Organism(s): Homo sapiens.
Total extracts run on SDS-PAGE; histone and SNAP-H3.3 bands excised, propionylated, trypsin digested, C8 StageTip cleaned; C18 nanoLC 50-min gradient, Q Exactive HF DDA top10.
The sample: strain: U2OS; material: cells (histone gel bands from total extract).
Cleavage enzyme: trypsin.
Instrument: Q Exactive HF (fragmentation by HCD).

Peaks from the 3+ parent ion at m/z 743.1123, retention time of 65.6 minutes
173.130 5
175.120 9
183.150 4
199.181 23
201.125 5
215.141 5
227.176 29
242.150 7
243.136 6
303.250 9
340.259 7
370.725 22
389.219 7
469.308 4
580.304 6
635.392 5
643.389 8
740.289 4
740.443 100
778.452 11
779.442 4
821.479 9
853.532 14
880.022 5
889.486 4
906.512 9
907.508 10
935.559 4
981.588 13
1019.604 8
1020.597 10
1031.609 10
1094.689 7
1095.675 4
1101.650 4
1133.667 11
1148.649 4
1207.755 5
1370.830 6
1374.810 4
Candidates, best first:
#1 ILLEPYKYLLQLPGK[Propionyl]QVR 90%
Chemical formula: C107H175N25O26; Calculated monoisotopic mass: 2226.3140 Da; Precursor error: +0.5 ppm; Intensity explained: 77%; Bonds covered: 12 of 17; Species: Homo sapiens
Peak labels: 175.120 y1, 199.181 a2, 215.141 internal LE-CO, 227.176 b2, 242.150 internal LQ, 243.136 internal LE, 340.259 b3, 370.725 y6++, 389.219 internal PYK, 469.308 b4, 643.389 y5, 740.443 y6, 778.452 internal PYKYLL, 821.479 b14++, 853.532 y7, 880.022 y14++, 981.588 y8, 1020.597 b8, 1094.689 y9, 1133.667 b9, 1207.755 y10, 1370.830 y11, 1374.810 b11